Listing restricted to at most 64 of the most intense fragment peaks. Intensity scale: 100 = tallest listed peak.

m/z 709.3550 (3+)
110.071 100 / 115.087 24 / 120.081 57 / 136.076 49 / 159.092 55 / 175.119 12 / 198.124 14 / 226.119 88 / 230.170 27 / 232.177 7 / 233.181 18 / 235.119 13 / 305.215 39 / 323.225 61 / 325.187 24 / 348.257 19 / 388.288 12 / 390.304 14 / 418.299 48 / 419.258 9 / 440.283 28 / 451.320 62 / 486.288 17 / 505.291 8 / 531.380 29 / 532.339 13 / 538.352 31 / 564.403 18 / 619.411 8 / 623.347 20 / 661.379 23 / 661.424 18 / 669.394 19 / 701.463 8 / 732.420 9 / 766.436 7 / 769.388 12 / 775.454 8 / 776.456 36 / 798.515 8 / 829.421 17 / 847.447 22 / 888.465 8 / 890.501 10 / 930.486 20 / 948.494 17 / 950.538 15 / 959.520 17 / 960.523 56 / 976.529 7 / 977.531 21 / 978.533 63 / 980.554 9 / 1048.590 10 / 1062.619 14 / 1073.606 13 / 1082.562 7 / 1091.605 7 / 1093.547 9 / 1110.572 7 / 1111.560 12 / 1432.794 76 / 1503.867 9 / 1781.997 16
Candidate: [+304.2071]-NIEADTYWC[+57.0215]MSK[+304.2071], probability 0.99
PTMs: a TMTpro tag on the N-terminus, carbamidomethylation on C9 and a TMTpro tag on K12 | Molecular formula: C81[13C]14H146N18[15N]4O28S2 | Calculated monoisotopic mass: 2125.0469 Da | Precursor mass error: -1.8 ppm | Share of listed intensity explained: 26% | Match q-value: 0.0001 | Measured neutral mass: 2125.043 Da | Residues the ladder does not order: none
Ions assigned: 451.320: y1; 159.092: imm. W; 136.076: imm. Y; 305.215: intact tag; 538.352: y2; 661.379: b3; 847.447: b5; 930.486: b6-H2O; 669.394: y3; 948.494: b6; 829.421: y4; 532.339: b2; 1111.560: b7; 419.258: b1; 732.420: b4; 1093.547: b7-H2O

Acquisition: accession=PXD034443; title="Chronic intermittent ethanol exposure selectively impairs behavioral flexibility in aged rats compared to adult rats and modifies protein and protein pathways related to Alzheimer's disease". The sample was sourced from Rattus norvegicus. The sample: material: hippocampus; time: aged (70 weeks old at start); tmt mix: ethanol gavage and water gavage rats; fraction: 3. Digested with trypsin. Instrument: Q Exactive HF.